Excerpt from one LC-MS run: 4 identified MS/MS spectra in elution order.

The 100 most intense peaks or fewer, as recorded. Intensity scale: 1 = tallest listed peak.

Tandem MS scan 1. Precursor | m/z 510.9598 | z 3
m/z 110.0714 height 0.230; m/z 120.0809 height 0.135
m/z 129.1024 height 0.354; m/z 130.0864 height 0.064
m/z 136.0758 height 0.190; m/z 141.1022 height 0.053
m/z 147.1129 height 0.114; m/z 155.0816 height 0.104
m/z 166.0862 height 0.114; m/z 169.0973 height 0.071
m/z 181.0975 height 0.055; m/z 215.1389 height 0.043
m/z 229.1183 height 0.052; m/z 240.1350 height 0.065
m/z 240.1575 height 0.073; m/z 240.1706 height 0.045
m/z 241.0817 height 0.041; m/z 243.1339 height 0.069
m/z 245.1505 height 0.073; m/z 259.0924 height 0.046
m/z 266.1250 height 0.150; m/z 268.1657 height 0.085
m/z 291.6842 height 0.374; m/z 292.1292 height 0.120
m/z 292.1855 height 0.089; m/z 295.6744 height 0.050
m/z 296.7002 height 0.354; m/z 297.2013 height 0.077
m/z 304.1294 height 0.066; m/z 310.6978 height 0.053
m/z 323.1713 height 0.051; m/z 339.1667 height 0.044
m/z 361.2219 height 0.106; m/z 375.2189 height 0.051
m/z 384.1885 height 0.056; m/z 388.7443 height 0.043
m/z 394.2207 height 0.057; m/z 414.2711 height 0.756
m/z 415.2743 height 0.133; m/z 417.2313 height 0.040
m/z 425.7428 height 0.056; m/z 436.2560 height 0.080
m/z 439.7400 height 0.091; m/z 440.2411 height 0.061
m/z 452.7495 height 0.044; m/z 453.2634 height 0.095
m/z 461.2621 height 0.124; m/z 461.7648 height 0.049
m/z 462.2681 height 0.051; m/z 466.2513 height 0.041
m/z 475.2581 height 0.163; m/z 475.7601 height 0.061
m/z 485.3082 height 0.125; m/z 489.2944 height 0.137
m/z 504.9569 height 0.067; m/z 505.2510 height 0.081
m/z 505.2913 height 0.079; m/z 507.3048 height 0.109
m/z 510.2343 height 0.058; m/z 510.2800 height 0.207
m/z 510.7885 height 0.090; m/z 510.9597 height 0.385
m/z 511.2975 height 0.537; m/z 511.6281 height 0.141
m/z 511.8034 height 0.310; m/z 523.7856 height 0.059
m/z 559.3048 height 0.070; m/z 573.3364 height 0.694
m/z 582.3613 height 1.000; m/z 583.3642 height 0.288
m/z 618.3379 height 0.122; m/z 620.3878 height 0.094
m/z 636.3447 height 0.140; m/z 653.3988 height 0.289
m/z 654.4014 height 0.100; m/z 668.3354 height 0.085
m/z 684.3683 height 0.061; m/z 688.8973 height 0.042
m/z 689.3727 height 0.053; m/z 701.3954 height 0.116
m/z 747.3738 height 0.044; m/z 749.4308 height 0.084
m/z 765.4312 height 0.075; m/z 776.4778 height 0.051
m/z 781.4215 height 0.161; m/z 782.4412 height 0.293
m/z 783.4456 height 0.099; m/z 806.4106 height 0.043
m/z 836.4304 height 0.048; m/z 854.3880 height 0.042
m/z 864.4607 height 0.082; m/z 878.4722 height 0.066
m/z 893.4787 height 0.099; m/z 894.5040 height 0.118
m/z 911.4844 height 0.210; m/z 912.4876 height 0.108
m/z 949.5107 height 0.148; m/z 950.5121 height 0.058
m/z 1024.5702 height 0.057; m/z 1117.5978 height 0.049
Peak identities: immonium H = 110.0714, y1-H2O = 129.1024, y1-NH3 = 130.0864, int(AP-CO) = 141.1022, y1 = 147.1129, int(PG) = 155.0816, int(AP) = 169.0973, int(IE-CO) = 215.1389, int(APA) = 240.1350, int(EE-H2O) = 241.0817, int(IE) = 243.1339, b4-H2O^2+ = 245.1505, int(EE) = 259.0924, b2 = 266.1250, int(PGI) = 268.1657, y6^2+ = 291.6842, y6^2+ 13C = 292.1855, b5^2+ = 310.6978, int(PAPG) = 323.1713, b6^2+ = 375.2189, b3 = 394.2207, y4 = 414.2711, y4 13C = 415.2743, int(PAPGI) = 436.2560, b7^2+ = 439.7400, b7^2+ 13C = 440.2411, b8-H2O^2+ = 466.2513, b8^2+ = 475.2581, b8^2+ 13C = 475.7601, y5 = 485.3082, b4-H2O = 489.2944, precursor-H2O^3+ = 504.9569, precursor-H2O^3+ 13C = 505.2913, b4 = 507.3048, precursor^3+ = 510.9597, precursor^3+ 13C = 511.2975, precursor^3+ 13C2 = 511.6281, b9^2+ = 523.7856, b10^2+ = 559.3048, y6 = 582.3613, y6 13C = 583.3642, b5 = 620.3878, b12^2+ = 636.3447, y7 = 653.3988, y7 13C = 654.4014, b13-NH3^2+ = 684.3683, y13-NH3^2+ = 688.8973, b6 = 749.4308, y8 = 782.4412, y8 13C = 783.4456, b7 = 878.4722, y9-H2O = 893.4787, y9 = 911.4844, y9 13C = 912.4876, b8 = 949.5107, b8 13C = 950.5121, y10 = 1024.5702, b10 = 1117.5978
What it could be:
1. HQKIIEEAPAPGIK	99%
Species: Homo sapiens
Neutral mass: 1529.858 Da
Order not fixed by the main ion series: H1-Q2, P11-G12

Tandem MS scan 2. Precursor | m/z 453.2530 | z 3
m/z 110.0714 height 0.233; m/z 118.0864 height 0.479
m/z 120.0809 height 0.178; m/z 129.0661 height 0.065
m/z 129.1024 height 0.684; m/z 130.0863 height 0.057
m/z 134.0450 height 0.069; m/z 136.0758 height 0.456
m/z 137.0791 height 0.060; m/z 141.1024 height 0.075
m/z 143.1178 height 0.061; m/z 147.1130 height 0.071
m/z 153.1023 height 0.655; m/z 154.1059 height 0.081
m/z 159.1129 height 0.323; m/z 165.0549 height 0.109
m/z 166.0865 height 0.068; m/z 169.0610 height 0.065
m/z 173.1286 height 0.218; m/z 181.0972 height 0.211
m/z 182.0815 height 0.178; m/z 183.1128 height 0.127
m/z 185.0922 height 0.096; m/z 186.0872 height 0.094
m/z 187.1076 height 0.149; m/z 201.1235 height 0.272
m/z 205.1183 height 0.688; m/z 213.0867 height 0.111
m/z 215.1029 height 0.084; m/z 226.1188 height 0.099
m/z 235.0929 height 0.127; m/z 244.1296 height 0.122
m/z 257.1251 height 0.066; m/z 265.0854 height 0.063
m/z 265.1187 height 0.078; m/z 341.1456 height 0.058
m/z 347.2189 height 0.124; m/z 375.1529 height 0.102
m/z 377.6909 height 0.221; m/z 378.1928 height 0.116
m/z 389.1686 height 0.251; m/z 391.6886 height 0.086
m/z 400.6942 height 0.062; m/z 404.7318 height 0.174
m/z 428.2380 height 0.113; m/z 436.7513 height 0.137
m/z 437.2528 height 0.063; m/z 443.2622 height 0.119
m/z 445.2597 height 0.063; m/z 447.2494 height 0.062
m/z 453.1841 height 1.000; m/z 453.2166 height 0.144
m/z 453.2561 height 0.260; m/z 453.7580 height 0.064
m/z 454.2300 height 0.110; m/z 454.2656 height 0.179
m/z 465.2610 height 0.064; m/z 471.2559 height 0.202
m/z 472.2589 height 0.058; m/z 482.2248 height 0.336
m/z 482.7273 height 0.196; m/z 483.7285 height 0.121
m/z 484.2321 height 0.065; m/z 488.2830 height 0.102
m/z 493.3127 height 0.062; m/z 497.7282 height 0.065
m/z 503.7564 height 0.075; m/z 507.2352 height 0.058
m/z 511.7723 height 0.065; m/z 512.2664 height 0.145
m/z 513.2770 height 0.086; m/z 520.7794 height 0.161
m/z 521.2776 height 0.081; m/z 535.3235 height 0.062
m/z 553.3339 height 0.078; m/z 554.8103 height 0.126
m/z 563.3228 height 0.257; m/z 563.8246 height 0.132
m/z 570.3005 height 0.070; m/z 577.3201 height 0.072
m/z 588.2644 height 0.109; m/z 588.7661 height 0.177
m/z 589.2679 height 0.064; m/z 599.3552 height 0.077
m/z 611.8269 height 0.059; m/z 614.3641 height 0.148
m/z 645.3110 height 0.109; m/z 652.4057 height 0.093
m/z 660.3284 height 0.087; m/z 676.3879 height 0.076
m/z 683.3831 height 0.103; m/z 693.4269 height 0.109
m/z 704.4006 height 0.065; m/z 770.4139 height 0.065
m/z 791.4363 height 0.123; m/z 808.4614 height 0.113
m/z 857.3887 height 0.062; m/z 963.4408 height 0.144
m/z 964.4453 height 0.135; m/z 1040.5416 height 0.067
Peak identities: y1 = 118.0864, y2-H2O = 187.1076, y2 = 205.1183, b2-H2O = 226.1188, b2 = 244.1296, int(AGQ) = 257.1251, b3-NH3 = 341.1456, b8^2+ = 428.2380, a4 = 443.2622, precursor-H2O^3+ = 447.2494, precursor^3+ = 453.2561, b4 = 471.2559, b4 13C = 472.2589, b10-H2O^2+ = 511.7723, b10-NH3^2+ = 512.2664, b10^2+ = 520.7794, b10^2+ 13C = 521.2776, b11^2+ = 577.3201, b5 = 599.3552, b12-H2O^2+ = 611.8269, b10 = 1040.5416
What it could be:
1. KDNIKAGQQGLSV	99%
Species: Homo sapiens
Neutral mass: 1356.737 Da
Order not fixed by the main ion series: K1-D2, N3-I4, A6-Q8, Q9-G10

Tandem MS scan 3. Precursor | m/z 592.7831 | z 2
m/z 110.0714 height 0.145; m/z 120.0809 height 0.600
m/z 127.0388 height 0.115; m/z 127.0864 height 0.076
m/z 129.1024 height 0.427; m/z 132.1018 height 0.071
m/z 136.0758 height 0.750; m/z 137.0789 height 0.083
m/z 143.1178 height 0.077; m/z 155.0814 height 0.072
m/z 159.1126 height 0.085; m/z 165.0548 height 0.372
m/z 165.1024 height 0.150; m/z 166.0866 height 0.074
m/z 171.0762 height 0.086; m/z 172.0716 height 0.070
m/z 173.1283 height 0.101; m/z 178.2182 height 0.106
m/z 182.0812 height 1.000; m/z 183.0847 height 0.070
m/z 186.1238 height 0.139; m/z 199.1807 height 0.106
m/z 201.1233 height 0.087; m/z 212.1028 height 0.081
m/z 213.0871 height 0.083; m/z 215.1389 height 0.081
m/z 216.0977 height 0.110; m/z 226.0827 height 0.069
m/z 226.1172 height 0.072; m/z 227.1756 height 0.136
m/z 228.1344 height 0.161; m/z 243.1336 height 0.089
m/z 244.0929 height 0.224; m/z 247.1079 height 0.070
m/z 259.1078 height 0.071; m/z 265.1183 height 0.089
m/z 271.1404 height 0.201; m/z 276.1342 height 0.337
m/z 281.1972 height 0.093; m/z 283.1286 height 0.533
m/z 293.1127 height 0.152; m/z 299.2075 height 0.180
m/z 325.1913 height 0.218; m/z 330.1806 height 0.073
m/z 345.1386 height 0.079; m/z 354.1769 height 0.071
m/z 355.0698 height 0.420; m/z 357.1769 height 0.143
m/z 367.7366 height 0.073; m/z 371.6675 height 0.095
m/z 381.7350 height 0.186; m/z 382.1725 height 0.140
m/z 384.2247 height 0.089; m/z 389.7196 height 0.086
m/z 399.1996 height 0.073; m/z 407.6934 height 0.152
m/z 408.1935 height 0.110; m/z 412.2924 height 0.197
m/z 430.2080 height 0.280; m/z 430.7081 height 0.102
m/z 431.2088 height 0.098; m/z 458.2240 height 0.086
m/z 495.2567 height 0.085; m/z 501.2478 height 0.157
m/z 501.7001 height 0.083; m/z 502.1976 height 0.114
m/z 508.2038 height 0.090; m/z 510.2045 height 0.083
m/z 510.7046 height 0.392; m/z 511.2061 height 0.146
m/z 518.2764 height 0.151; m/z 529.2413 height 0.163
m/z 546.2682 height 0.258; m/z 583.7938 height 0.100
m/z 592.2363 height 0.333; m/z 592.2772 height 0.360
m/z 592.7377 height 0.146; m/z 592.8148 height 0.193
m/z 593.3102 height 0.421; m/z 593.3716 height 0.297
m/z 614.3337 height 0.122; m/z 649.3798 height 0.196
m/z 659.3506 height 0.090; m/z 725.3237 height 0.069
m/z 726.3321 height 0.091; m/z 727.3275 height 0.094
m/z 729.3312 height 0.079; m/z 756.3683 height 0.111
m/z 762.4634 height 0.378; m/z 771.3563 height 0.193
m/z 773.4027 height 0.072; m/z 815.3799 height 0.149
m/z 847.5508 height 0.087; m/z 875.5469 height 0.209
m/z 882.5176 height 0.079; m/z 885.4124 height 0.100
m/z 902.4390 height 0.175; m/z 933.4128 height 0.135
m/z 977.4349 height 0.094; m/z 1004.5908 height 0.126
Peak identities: immonium F = 120.0809, immonium Y = 136.0758, immonium Y 13C = 137.0789, y1 = 182.0812, y1 13C = 183.0847, b2-NH3 = 259.1078, y2-H2O = 265.1183, int(NGV) = 271.1404, b2 = 276.1342, y2 = 283.1286, int(NET) = 345.1386, int(LNE) = 357.1769, int(NGVL) = 384.2247, int(QNGV) = 399.1996, int(LNET) = 458.2240, y4-H2O = 508.2038, b5-NH3 = 529.2413, b5 = 546.2682, b6 = 659.3506, b7-NH3 = 756.3683, b8-NH3 = 885.4124, b8 = 902.4390
What it could be:
1. FQNGVLNETY	99%
Species: Homo sapiens
Neutral mass: 1183.552 Da
Order not fixed by the main ion series: F1-Q2, N3-V5, N7-E8

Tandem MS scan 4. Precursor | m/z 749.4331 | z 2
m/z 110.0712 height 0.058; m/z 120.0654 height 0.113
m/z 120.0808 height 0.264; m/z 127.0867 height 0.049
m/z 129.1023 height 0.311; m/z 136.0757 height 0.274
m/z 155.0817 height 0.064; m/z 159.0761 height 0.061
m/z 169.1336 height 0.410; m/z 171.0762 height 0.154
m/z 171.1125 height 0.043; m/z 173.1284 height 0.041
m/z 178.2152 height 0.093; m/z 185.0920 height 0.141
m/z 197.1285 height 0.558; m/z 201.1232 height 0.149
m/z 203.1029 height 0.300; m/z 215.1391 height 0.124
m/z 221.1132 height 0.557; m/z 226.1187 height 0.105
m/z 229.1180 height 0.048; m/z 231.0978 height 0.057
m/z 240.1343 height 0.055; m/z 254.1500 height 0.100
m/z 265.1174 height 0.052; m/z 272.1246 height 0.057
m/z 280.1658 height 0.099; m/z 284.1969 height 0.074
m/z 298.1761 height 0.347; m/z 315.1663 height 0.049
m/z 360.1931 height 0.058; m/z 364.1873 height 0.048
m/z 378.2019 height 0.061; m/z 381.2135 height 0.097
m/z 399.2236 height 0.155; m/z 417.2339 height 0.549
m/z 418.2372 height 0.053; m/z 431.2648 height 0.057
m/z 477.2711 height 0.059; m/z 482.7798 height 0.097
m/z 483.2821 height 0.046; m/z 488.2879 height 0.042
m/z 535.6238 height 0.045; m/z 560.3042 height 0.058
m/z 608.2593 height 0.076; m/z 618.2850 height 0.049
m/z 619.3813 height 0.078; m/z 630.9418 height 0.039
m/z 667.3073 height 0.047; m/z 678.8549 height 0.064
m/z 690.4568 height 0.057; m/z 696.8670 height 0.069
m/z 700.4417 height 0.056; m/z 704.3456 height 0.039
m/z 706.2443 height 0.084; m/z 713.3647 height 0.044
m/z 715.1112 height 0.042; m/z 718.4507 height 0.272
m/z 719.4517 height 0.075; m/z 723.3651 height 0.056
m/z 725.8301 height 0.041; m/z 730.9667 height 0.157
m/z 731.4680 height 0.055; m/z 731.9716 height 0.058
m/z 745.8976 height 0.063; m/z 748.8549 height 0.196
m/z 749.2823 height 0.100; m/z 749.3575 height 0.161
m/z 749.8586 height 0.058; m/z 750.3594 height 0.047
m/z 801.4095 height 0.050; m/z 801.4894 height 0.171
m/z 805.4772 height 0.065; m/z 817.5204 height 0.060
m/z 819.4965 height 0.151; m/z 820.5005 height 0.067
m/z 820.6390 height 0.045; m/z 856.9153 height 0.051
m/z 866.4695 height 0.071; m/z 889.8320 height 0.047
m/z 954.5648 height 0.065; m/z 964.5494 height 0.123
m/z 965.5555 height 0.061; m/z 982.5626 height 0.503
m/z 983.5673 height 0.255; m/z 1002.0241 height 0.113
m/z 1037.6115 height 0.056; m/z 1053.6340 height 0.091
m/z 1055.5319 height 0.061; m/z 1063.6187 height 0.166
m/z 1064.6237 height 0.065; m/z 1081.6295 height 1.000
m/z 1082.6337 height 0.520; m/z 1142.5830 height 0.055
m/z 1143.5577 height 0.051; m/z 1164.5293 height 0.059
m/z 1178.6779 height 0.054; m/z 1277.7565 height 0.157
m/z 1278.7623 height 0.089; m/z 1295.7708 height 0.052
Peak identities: y1 = 120.0654, immonium Y = 136.0757, int(VP-CO) = 169.1336, int(VT-CO) = 173.1284, int(VP) = 197.1285, int(VT) = 201.1232, y2-H2O = 203.1029, int(TL) = 215.1391, y2 = 221.1132, int(YT) = 265.1174, int(PVT-H2O) = 280.1658, int(PVT) = 298.1761, int(YVP) = 360.1931, int(VTY) = 364.1873, int(LYT) = 378.2019, y4-H2O = 399.2236, y4 = 417.2339, y4 13C = 418.2372, int(YTLV) = 477.2711, b8-H2O^2+ = 482.7798, b8-H2O^2+ 13C = 483.2821, b4-H2O = 488.2879, b5 = 619.3813, a6 = 690.4568, b6-H2O = 700.4417, b6 = 718.4507, b6 13C = 719.4517, b7-H2O = 801.4894, b7 = 819.4965, b7 13C = 820.5005, a8 = 954.5648, b8-H2O = 964.5494, b8-H2O 13C = 965.5555, b8 = 982.5626, b8 13C = 983.5673, a9 = 1053.6340, b9-H2O = 1063.6187, b9-H2O 13C = 1064.6237, b9 = 1081.6295, b9 13C = 1082.6337, b10 = 1178.6779, b11 = 1277.7565, b11 13C = 1278.7623
What it could be:
1. KLYTLVTYVPVTT	99%
Species: Homo sapiens
Neutral mass: 1496.852 Da
Order not fixed by the main ion series: K1-L5

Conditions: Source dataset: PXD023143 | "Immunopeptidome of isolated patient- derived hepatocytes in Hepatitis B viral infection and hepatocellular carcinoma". The sample derives from Homo sapiens. Sample details: extract: HLA-I bound peptides (immunoprecipitation). Proteolytic digestion was not part of the sample preparation. Acquisition: HCD on Orbitrap Fusion Lumos.